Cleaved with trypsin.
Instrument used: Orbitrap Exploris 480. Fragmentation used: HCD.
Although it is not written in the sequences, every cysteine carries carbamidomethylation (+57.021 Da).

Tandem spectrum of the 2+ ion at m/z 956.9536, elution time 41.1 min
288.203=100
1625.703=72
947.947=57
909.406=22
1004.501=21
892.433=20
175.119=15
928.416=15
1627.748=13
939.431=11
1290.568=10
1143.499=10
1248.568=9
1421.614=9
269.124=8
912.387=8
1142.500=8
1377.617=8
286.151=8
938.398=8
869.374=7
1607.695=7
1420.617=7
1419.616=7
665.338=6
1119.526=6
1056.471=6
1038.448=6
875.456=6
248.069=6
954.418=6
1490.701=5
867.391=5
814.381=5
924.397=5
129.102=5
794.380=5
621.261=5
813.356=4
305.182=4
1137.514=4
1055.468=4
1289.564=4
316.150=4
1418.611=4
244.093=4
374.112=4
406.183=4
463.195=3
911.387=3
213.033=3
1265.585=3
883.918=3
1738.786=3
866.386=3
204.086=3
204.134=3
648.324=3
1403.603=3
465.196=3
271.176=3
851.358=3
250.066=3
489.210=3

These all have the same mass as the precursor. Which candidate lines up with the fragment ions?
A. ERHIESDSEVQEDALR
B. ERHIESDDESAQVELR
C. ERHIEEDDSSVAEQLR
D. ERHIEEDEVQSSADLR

Option: D; peptide: ERHIEEDEVQSSADLR. The b and y ion matches total 15 for A, 14 for B, 17 for C and 21 for D.

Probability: 99%
Identified fragments: y1 at 175.12; y2 at 288.20; y8 at 875.46; y9 at 1004.50; y10 at 1119.53; y11 at 1248.57; y12 at 1377.62; y13 at 1490.70; y14 at 1627.75; y14^2+ at 814.38; y15^2+ at 892.43; b2 at 286.15; b5 at 665.34; b6 at 794.38; b7 at 909.41; b8 at 1038.45; b9 at 1137.51; b10 at 1265.59; b14 at 1625.70; b14^2+ at 813.36; b15 at 1738.79; y2-17 at 271.18; y15-17^2+ at 883.92; b2-17 at 269.12; b3-17 at 406.18; b14-18 at 1607.70; prec-18^2+ at 947.95